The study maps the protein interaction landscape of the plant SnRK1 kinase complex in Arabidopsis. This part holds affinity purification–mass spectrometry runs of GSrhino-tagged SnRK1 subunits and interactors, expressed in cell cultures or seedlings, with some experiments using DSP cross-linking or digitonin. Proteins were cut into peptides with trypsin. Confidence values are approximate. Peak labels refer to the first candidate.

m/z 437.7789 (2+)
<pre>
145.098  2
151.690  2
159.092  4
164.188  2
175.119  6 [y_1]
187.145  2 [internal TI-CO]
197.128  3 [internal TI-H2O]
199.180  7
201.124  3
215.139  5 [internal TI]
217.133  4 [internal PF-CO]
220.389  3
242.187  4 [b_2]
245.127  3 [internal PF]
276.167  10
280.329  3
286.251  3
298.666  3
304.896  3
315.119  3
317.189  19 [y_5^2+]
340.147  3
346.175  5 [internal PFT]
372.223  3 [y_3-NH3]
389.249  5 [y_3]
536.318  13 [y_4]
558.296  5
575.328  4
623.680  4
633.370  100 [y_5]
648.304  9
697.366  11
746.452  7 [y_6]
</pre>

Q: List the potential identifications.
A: KIPFTIR (near certain, 98%)